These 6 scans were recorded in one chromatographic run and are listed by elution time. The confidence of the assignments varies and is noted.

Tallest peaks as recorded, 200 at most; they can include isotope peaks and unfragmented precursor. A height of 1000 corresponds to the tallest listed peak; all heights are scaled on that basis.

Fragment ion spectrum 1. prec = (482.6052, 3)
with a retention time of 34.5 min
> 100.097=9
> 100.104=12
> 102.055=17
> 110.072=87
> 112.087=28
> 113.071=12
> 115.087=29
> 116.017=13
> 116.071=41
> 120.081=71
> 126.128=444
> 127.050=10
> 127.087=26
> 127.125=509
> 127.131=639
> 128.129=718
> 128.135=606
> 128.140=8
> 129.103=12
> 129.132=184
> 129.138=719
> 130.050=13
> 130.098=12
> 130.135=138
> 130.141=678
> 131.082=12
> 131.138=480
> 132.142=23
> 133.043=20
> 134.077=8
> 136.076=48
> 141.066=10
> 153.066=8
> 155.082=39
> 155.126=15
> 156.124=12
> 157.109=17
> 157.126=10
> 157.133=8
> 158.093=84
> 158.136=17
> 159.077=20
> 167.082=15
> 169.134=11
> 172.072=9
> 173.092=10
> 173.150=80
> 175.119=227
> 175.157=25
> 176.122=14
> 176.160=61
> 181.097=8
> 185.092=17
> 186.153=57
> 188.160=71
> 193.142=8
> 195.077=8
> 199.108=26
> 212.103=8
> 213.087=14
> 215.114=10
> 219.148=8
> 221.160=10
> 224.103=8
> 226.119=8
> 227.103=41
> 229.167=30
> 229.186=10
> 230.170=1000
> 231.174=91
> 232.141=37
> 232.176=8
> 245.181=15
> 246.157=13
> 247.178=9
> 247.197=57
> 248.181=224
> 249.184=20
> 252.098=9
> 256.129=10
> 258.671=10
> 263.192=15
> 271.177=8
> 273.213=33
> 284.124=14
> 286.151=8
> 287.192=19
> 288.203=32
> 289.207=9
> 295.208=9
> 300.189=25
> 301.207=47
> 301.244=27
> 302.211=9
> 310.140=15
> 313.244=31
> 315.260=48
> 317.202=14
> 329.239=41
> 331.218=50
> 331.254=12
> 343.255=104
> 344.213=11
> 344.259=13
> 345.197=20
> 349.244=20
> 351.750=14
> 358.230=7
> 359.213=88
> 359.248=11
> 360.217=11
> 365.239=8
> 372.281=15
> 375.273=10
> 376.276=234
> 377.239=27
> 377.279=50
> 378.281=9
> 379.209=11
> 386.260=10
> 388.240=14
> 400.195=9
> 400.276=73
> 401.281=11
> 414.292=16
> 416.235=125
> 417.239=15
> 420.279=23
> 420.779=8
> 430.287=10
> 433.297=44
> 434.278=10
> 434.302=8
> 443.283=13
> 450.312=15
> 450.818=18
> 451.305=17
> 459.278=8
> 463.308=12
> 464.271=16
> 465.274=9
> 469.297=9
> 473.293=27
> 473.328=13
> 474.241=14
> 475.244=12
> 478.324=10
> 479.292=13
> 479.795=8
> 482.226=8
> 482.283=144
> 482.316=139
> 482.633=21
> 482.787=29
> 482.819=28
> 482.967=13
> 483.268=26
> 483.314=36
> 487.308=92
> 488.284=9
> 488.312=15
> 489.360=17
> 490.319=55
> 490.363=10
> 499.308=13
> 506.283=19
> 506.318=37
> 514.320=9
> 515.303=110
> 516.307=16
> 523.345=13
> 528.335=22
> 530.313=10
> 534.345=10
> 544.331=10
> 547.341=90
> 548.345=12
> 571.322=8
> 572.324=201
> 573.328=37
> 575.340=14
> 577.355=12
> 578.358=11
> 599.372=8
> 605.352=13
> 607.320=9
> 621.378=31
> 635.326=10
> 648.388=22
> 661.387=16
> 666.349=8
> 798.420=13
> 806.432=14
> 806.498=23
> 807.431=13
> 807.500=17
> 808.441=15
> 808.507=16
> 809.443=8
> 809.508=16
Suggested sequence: not identified
Neutral mass: 1444.794 Da

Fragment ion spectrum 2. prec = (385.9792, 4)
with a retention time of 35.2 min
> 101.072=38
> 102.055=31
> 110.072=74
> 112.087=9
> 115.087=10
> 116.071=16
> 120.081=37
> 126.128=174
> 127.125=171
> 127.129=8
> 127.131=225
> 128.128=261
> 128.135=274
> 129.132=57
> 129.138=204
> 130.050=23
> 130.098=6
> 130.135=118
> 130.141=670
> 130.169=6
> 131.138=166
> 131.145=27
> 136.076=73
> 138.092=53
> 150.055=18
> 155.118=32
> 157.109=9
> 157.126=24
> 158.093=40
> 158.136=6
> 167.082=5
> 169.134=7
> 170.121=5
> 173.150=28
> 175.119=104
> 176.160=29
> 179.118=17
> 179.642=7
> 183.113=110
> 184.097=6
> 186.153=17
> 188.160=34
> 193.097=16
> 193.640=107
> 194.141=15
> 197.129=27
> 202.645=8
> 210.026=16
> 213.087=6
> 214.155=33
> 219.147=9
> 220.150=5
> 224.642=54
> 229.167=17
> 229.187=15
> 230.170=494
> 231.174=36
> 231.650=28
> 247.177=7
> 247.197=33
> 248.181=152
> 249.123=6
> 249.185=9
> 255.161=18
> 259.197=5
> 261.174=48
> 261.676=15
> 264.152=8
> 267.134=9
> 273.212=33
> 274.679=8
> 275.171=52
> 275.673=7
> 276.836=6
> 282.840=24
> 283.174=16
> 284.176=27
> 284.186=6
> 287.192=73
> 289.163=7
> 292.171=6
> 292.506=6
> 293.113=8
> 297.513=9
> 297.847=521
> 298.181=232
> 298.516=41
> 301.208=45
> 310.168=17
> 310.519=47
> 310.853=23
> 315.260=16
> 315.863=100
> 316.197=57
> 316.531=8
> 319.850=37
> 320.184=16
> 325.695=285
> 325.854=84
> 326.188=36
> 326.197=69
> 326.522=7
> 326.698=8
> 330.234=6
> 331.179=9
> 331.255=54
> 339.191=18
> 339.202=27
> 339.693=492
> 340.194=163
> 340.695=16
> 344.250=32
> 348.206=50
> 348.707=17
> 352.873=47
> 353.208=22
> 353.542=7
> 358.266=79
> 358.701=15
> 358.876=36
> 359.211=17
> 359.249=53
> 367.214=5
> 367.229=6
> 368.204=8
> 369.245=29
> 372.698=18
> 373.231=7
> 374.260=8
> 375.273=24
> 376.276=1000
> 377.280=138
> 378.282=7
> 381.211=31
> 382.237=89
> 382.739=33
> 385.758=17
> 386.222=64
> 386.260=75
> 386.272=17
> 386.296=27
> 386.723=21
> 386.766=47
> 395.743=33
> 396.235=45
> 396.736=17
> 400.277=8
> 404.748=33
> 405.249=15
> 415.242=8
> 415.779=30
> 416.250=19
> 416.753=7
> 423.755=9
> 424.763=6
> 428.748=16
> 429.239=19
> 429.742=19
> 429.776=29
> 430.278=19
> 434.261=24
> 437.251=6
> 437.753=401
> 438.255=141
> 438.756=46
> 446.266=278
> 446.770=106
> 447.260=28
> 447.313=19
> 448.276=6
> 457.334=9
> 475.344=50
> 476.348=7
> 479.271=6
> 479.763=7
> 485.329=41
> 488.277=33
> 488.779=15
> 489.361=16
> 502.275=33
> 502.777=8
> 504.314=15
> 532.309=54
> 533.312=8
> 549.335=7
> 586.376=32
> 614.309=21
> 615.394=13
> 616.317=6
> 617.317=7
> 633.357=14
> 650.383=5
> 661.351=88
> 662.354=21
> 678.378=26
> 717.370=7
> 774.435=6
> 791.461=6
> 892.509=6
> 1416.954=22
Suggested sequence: (tmt)-YREIVGM(ox)AK(tmt)
Confidence in the match: 65%
Neutral mass: 1539.888 Da
Peak identities: 102.055 immonium E; 112.087 immonium R-NH3; 126.128 tag reporter; 127.125 tag reporter; 127.129 tag reporter; 127.131 tag reporter; 128.128 tag reporter; 128.135 tag reporter; 129.132 tag reporter; 129.138 tag reporter; 130.135 tag reporter; 130.141 tag reporter; 131.138 tag reporter; 131.145 tag reporter; 136.076 immonium Y; 230.170 tag ion; 231.174 tag ion+i; 275.171 b2(2+); 275.673 b2(2+)+i; 289.163 y3-NH3(2+); 331.179 b3-NH3(2+); 339.693 b3(2+); 340.194 b3(2+)+i; 340.695 b3(2+)+2i; 358.266 y1-H2O; 359.249 y1-NH3; 367.214 y5-NH3(2+); 376.276 y1; 377.280 y1+i; 378.282 y1+2i; 396.235 b4(2+); 396.736 b4(2+)+i; 423.755 y6-NH3(2+); 437.251 b5-NH3(2+); 447.313 y2; 488.277 y7-NH3(2+); 488.779 y7-NH3(2+)+i; 532.309 b2-NH3; 533.312 b2-NH3+i; 549.335 b2; 633.357 y4-H2O; 650.383 a3; 661.351 b3-NH3; 662.354 b3-NH3+i; 678.378 b3; 774.435 b4-NH3; 791.461 b4

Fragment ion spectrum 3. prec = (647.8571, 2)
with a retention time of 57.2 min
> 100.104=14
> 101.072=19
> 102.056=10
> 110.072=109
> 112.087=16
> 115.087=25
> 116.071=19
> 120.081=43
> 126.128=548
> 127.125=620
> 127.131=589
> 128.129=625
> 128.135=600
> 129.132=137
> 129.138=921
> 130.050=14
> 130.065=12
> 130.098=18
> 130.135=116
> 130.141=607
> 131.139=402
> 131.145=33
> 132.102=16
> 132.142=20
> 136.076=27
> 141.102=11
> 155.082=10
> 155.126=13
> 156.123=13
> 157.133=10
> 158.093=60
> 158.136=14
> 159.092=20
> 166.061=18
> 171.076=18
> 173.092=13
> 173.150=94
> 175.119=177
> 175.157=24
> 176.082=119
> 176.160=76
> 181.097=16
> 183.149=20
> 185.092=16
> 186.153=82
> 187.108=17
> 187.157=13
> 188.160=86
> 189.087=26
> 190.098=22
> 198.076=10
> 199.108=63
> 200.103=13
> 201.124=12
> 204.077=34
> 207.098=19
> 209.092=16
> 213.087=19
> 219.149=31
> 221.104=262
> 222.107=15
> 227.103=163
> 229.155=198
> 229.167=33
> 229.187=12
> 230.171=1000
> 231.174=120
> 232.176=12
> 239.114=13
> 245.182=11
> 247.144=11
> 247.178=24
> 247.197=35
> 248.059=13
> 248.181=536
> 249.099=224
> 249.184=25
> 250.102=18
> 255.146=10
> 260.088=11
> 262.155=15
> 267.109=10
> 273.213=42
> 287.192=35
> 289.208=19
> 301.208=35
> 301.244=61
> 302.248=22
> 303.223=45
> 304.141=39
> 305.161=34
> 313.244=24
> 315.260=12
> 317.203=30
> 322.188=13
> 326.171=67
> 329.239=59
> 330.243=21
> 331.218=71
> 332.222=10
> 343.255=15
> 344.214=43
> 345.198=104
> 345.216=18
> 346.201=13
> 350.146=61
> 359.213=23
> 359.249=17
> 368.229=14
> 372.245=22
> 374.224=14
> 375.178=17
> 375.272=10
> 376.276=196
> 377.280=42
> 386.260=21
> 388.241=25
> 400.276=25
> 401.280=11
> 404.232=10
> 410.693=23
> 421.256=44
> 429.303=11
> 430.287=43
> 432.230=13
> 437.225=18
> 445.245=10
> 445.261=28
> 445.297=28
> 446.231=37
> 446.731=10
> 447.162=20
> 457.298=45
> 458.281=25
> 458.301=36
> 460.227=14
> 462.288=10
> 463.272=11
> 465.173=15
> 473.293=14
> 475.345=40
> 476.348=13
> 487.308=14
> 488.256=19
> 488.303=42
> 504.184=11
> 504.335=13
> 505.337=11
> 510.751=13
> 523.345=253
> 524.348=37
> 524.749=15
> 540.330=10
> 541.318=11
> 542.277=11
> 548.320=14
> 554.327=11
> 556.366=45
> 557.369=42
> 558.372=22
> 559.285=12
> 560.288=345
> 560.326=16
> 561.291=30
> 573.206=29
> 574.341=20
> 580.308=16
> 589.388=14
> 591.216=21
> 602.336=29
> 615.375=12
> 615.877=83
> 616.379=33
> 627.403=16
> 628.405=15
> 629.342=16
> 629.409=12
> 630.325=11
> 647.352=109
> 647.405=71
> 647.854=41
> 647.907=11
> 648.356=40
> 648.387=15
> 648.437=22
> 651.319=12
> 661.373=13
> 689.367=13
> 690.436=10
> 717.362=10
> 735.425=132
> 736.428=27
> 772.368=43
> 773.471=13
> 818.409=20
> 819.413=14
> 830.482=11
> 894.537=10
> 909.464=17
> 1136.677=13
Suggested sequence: (tmt)-TGGDPDFK(tmt)
Confidence in the match: 70%
Neutral mass: 1293.700 Da
Peak identities: 120.081 immonium F; 126.128 tag reporter; 127.125 tag reporter; 127.131 tag reporter; 128.129 tag reporter; 128.135 tag reporter; 129.132 tag reporter; 129.138 tag reporter; 130.135 tag reporter; 130.141 tag reporter; 131.139 tag reporter; 131.145 tag reporter; 132.142 tag reporter+i; 230.171 tag ion; 231.174 tag ion+i; 232.176 tag ion+2i; 303.223 a1; 331.218 b1; 332.222 b1+i; 359.213 y4-H2O(2+); 359.249 y1-NH3; 376.276 y1; 377.280 y1+i; 388.241 b2; 445.261 b3; 505.337 y2-H2O; 523.345 y2; 524.348 y2+i; 542.277 b4-H2O; 560.288 b4; 561.291 b4+i; 647.854 precursor(2+); 648.356 precursor(2+)+i; 735.425 y4; 736.428 y4+i; 772.368 b6

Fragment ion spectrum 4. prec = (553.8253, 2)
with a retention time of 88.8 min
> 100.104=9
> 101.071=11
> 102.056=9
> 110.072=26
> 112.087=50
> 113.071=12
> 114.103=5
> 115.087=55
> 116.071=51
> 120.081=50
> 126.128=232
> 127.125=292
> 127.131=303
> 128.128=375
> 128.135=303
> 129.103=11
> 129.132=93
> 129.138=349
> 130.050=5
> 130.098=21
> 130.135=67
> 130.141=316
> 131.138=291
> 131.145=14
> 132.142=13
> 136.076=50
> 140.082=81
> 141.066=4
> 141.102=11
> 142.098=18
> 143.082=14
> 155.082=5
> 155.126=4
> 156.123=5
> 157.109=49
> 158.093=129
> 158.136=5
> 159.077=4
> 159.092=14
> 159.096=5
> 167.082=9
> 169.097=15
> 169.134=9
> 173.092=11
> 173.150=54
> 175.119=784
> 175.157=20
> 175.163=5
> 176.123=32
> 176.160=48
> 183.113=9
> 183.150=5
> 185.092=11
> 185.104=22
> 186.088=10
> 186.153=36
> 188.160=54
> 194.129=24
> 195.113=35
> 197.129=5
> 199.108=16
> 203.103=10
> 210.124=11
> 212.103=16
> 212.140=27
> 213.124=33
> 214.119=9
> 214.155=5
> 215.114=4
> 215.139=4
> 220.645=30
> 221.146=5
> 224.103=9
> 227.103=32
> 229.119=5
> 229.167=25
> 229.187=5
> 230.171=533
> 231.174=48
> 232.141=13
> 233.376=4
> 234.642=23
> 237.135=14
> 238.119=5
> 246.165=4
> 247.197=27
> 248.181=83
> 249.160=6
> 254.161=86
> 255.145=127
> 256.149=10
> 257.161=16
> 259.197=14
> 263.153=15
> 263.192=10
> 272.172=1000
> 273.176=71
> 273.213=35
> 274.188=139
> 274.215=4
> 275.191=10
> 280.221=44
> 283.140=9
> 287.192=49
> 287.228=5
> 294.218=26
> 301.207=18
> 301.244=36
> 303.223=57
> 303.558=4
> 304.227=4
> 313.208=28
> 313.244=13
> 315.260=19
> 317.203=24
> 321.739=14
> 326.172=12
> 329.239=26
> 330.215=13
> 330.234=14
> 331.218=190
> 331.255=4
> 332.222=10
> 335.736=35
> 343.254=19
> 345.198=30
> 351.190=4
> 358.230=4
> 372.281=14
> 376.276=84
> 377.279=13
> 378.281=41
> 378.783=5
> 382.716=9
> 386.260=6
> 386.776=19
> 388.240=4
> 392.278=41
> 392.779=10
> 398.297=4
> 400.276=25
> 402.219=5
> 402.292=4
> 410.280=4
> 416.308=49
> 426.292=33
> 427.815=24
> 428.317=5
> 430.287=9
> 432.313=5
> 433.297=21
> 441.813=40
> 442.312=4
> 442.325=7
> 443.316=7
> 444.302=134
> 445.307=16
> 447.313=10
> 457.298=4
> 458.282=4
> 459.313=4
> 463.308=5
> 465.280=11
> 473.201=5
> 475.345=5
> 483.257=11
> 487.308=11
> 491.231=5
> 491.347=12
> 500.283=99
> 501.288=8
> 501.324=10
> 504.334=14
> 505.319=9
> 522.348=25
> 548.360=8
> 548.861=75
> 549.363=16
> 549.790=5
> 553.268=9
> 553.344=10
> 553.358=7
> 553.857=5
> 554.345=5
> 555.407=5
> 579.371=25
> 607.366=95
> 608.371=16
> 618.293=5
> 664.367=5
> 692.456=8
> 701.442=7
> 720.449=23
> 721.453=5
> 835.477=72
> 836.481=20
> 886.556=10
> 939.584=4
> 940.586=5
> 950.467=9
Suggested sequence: (tmt)-TIYLDPR
Confidence in the match: 80%
Neutral mass: 1105.636 Da
Peak identities: 112.087 immonium R-NH3; 126.128 tag reporter; 127.125 tag reporter; 127.131 tag reporter; 128.128 tag reporter; 128.135 tag reporter; 129.132 tag reporter; 129.138 tag reporter; 130.135 tag reporter; 130.141 tag reporter; 131.138 tag reporter; 131.145 tag reporter; 132.142 tag reporter+i; 136.076 immonium Y; 157.109 y1-H2O; 158.093 y1-NH3; 175.119 y1; 176.123 y1+i; 229.119 int LD; 230.171 tag ion; 231.174 tag ion+i; 254.161 y2-H2O; 255.145 y2-NH3; 256.149 y2-NH3+i; 272.172 y2; 273.176 y2+i; 303.223 a1; 304.227 a1+i; 326.172 int LDP; 331.218 b1; 332.222 b1+i; 416.308 a2; 426.292 b2-H2O; 444.302 b2; 445.307 b2+i; 483.257 y4-NH3; 500.283 y4; 501.288 y4+i; 579.371 a3; 607.366 b3; 608.371 b3+i; 692.456 a4; 720.449 b4; 721.453 b4+i; 835.477 b5; 836.481 b5+i

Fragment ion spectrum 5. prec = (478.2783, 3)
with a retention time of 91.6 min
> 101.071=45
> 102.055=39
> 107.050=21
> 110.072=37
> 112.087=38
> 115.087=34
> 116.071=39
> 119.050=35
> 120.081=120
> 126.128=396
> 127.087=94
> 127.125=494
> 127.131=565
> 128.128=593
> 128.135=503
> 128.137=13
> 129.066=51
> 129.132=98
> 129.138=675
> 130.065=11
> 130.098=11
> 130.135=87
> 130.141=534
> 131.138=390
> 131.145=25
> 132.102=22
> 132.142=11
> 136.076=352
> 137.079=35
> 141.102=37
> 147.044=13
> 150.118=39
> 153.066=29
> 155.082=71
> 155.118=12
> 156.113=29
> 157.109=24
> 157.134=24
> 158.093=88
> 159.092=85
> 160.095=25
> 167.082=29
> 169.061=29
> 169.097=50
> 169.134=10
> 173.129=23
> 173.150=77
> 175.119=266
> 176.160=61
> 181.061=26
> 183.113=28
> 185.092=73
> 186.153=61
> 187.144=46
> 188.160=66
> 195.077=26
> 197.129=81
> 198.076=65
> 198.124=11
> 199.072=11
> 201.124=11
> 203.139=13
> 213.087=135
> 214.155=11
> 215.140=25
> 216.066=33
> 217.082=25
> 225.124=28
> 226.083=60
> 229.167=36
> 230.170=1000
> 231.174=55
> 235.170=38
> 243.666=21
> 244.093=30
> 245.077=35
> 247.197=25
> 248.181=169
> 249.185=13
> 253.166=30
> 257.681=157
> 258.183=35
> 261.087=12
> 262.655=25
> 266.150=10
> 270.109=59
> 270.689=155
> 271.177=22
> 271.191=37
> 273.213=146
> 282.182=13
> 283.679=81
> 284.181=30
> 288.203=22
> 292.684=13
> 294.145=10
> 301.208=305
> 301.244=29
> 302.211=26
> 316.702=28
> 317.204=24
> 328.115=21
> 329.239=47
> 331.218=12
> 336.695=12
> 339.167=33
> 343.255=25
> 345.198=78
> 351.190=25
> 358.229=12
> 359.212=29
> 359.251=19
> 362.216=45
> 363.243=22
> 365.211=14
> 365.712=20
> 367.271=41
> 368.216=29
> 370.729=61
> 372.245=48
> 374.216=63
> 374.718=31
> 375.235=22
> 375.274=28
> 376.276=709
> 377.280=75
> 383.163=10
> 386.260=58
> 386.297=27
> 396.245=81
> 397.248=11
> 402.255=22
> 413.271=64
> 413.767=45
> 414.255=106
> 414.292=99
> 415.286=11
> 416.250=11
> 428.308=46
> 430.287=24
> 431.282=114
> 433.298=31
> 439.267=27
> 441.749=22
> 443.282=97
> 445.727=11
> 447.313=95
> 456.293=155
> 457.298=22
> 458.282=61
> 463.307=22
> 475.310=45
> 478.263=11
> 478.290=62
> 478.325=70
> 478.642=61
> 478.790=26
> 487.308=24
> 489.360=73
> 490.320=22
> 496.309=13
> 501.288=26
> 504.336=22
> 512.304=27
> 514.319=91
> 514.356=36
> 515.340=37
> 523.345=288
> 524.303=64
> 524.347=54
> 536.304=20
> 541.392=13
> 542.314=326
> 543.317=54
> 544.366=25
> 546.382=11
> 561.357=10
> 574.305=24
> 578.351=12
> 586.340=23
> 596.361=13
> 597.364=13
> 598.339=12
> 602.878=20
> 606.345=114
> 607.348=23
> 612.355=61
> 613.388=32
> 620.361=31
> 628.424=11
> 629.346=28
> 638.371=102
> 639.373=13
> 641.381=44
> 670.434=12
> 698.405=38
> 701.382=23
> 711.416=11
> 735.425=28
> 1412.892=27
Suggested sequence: not identified
Neutral mass: 1431.813 Da

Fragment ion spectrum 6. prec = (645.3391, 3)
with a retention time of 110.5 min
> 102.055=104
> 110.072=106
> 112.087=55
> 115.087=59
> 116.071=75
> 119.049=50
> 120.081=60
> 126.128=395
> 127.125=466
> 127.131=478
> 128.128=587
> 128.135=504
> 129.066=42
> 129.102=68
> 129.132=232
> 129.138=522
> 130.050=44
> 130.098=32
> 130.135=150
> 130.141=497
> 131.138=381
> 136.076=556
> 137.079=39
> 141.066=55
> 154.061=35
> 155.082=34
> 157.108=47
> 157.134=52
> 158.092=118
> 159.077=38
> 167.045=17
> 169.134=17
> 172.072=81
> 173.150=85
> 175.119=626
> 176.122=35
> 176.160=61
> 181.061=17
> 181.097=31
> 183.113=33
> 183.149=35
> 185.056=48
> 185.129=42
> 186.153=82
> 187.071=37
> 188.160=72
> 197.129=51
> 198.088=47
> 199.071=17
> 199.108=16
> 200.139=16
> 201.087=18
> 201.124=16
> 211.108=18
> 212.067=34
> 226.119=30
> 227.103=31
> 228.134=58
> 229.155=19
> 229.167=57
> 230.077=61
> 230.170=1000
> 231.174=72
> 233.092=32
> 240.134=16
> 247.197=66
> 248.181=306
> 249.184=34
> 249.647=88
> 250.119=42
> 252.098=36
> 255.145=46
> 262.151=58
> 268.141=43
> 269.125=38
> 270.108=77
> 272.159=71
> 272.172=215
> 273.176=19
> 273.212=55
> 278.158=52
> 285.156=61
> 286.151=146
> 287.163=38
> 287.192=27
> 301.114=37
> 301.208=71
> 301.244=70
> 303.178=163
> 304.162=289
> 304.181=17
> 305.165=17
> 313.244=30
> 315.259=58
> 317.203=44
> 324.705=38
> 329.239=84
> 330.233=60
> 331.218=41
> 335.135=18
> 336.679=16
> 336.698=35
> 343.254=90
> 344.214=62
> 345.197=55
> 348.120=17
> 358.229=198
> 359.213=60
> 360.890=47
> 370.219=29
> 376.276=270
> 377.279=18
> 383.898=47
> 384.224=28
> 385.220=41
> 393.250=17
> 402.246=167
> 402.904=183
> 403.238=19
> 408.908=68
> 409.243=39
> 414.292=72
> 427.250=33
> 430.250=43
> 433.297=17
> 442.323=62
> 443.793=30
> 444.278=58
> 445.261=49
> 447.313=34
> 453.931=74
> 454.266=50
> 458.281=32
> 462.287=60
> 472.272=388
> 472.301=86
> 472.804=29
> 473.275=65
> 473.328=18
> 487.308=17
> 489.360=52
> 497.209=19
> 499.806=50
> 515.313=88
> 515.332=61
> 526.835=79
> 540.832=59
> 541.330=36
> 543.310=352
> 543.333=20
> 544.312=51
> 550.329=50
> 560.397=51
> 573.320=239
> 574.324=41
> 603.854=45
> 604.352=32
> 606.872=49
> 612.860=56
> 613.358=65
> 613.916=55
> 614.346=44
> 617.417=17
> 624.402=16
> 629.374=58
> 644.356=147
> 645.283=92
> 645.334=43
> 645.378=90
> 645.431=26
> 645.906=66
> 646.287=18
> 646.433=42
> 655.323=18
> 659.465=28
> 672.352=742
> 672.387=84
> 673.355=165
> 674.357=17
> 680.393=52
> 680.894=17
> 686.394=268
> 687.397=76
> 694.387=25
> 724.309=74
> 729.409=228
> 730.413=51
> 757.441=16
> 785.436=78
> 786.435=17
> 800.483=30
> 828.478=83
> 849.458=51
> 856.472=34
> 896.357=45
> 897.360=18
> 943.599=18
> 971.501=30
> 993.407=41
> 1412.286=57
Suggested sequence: (tmt)-QNAELADNYGNLVQR
Confidence in the match: 99%
Chemical formula: C79[13C]4H133N24[15N]O28
Neutral mass: 1932.995 Da
Residues whose order the peaks leave open: none
Peak identities: 102.055 immonium E; 112.087 immonium R-NH3; 126.128 tag reporter; 127.125 tag reporter; 127.131 tag reporter; 128.128 tag reporter; 128.135 tag reporter; 129.132 tag reporter; 129.138 tag reporter; 130.135 tag reporter; 130.141 tag reporter; 131.138 tag reporter; 136.076 immonium Y; 137.079 immonium Y+i; 157.108 y1-H2O; 158.092 y1-NH3; 175.119 y1; 176.122 y1+i; 230.170 tag ion; 231.174 tag ion+i; 285.156 int GNL; 286.151 y2-NH3; 301.114 int ADN; 303.178 y2; 304.181 y2+i; 330.233 a1; 335.135 int NYG; 358.229 b1; 384.224 int GNLV; 385.220 y3-NH3; 402.246 y3; 444.278 a2; 472.272 b2; 473.275 b2+i; 515.313 a3; 515.332 y4; 543.310 b3; 544.312 b3+i; 629.374 y5; 644.356 a4; 645.334 precursor(3+); 655.323 b4-NH3; 672.352 b4; 673.355 b4+i; 674.357 b4+2i; 686.394 y6; 687.397 y6+i; 757.441 a5; 785.436 b5; 786.435 b5+i; 828.478 a6; 849.458 y7; 856.472 b6; 971.501 b7

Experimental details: Organism: Emiliania huxleyi. Digestion protease: trypsin. These are HCD spectra acquired on Q Exactive HF.